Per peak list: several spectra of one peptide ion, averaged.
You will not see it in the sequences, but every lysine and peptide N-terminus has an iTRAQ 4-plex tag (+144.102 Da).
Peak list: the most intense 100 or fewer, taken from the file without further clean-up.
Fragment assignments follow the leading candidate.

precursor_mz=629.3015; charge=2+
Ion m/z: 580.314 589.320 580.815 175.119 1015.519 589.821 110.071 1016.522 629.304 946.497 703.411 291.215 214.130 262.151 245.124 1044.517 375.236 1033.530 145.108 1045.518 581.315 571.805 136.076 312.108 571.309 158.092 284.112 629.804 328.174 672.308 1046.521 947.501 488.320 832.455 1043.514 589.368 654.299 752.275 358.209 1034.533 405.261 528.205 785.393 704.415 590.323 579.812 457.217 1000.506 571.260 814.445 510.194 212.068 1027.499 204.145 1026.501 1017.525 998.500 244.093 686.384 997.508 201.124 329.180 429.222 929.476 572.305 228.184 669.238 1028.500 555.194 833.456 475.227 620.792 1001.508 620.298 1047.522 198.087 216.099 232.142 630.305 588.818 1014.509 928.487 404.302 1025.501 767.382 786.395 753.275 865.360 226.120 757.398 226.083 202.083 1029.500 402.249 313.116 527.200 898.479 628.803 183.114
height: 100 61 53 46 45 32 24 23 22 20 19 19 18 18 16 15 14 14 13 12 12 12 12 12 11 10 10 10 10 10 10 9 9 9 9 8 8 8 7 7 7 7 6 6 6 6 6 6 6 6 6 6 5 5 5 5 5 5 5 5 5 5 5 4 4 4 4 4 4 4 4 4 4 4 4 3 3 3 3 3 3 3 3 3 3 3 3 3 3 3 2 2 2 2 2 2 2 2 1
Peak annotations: precursor-H3PO4++ at 580.314 | precursor-H3PO4++ isotope at 580.815 | y1 at 175.119 | precursor++ at 629.304 | y8 at 946.497 | y6 at 703.411 | y2 at 262.151 | y2-NH3 at 245.124 | y3 at 375.236 | cleaved tag at 145.108 | precursor-H3PO4++ 2nd isotope at 581.315 | b1 at 312.108 | y1-NH3 at 158.092 | a1 at 284.112 | precursor++ isotope at 629.804 | b2-H3PO4 at 328.174 | b5-H3PO4 at 672.308 | y8 isotope at 947.501 | y4 at 488.320 | y7 at 832.455 | y5 at 589.368 | b5-H2O at 752.275 | y3-NH3 at 358.209 | b6-H3PO4 at 785.393 | y6 isotope at 704.415 | b3-H3PO4 at 457.217 | b4-H3PO4 at 571.260 | y7-H2O at 814.445 | int. NE at 244.093 | y6-NH3 at 686.384 | int. IS at 201.124 | int. NTI at 329.180 | y8-NH3 at 929.476 | b4 at 669.238 | b3 at 555.194 | y7 isotope at 833.456 | precursor-NH3++ at 620.792 | precursor-H2O++ at 620.298 | int. NT-H2O at 198.087 | int. NT at 216.099 | precursor++ 2nd isotope at 630.305 | y8-H2O at 928.487 | b6-H3PO4 isotope at 786.395 | b5-H2O isotope at 753.275 | b6-H2O at 865.360 | int. NE-H2O at 226.083 | b1 isotope at 313.116 | a3 at 527.200 | b7-H3PO4 at 898.479 | int. IS-H2O at 183.114
First choice: S[+79.9663]NENTIISR
Posterior probability: 99%
Mods: phosphorylation on S1 | Elemental formula: C45[13C]3H85N15[15N]O21P | Monoisotopic mass: 1256.5884 Da | Matched intensity: 54% | Backbone bonds with an ion: 8 of 8 | Order taken from the database: none

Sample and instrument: The biological source of the sample is Plasmodium falciparum. Acquired with HCD fragmentation.